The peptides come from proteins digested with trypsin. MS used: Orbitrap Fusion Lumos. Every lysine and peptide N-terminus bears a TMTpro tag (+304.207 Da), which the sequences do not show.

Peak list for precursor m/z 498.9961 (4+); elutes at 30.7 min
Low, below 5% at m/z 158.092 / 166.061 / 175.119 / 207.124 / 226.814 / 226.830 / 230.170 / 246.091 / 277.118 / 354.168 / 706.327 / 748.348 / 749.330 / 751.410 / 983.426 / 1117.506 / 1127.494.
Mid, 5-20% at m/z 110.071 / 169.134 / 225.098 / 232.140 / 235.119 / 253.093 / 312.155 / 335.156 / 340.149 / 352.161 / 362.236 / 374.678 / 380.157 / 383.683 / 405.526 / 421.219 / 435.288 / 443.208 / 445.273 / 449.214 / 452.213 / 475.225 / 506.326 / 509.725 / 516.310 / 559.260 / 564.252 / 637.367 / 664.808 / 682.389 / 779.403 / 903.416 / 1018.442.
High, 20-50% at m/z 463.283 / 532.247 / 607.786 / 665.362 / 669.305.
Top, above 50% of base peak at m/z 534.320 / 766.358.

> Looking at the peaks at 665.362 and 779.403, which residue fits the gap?
The residue matching the gap of 114.041 is asparagine (N), residue mass 114.043.

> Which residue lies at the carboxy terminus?
Arginine (R)

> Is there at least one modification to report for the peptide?
No, there is none to report.

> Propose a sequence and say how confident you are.
GTAMNPVDHPHGGGEGR
Posterior probability: 99%
Other possibilities: none

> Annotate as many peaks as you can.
{"110.071": "Imm-H", "158.092": "y1-NH3", "175.119": "y1", "207.124": "int HP-CO", "225.098": "int DH-CO", "232.140": "y2", "235.119": "int HP", "246.091": "int MN", "253.093": "int DH", "312.155": "int PVD", "335.156": "y7++", "340.149": "y10+++", "352.161": "int VDH", "362.236": "b1", "374.678": "y8-H2O++", "383.683": "y8++", "405.526": "y12+++", "435.288": "a2", "443.208": "y9-H2O++", "445.273": "b2-H2O", "449.214": "int PVDH", "452.213": "y9++", "463.283": "b2", "475.225": "y5", "506.326": "a3", "509.725": "y10++", "516.310": "b3-H2O", "532.247": "y6", "534.320": "b3", "559.260": "y11++", "607.786": "y12++", "637.367": "a4", "664.808": "y13++", "665.362": "b4", "669.305": "y7", "748.348": "y8-H2O", "749.330": "y8-NH3", "751.410": "a5", "766.358": "y8", "779.403": "b5", "903.416": "y9", "1018.442": "y10", "1117.506": "y11"}

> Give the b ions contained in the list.
b1, b2, b3, b4 and b5.

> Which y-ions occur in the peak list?
y1, y2, y5, y6, y7, y8, y9, y10, y11, y12 and y13.